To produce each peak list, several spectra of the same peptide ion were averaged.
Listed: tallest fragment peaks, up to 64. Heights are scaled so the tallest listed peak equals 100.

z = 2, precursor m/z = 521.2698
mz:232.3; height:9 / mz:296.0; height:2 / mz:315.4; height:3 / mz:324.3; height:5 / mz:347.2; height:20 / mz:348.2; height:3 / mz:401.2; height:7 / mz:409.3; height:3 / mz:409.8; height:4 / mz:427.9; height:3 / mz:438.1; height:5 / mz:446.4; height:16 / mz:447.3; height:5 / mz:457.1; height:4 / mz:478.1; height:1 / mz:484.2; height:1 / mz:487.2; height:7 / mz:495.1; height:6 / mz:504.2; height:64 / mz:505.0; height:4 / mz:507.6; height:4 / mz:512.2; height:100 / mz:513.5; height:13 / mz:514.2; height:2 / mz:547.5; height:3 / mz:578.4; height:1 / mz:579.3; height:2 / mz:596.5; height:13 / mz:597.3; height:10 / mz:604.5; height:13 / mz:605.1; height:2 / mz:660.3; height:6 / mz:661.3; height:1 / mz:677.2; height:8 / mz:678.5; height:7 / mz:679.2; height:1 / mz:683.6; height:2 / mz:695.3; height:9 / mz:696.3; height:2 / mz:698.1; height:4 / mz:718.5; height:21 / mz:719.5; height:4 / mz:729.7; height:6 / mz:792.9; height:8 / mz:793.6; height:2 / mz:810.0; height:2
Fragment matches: y2 +GR (232.3), y3 +D (347.2), y4 +V (446.4), y5 +T (547.5), y6 +G (604.5), y7 +N (718.5), y8++ +V (409.3), b3 +Q[-17.0265]LV (324.3), b6 +NGT (596.5), b7 +V (695.3), b7-NH3 (678.5), b8-NH3 (793.6), prec-H2O++ (512.2), y4 isotope (447.3), b7 isotope (696.3), y7 isotope (719.5)
Top candidate: Q[-17.0265]LVNGTVDGR
Confidence: near certain
Elemental formula: C43H72N14O16
Intensity explained: 55%
Organism: Escherichia coli
Order taken from the database: Q1-L2, G9-R10

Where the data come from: Biological source: Escherichia coli. Fragmentation type: CID. Fragment tolerance: 0.5 m/z.